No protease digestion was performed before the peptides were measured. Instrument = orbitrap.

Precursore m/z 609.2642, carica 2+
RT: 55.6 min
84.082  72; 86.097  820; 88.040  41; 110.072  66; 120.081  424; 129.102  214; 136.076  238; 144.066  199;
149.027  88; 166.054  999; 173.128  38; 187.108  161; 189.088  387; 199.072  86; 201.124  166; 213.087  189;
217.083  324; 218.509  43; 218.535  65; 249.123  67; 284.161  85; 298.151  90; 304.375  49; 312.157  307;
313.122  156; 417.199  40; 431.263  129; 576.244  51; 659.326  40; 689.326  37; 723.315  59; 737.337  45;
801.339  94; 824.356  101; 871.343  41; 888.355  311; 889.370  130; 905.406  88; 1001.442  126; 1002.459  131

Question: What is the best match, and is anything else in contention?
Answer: DTISKMNDFM(+15.99) [99%]

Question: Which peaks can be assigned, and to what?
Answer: imm K-NH3 at 84.08 | imm L/I at 86.10 | a1 at 88.04 | imm F at 120.08 | y1 at 166.05 | IS-CO internal at 173.13 | a2 at 189.09 | b2-H2O at 199.07 | IS internal at 201.12 | b2 at 217.08 | y2-CH4SO at 249.12 | b3-H2O at 312.16 | y2 at 313.12 | b4 at 417.20 | y7-NH3 at 871.34 | y7 at 888.36 | b8 at 905.41 | y8 at 1001.44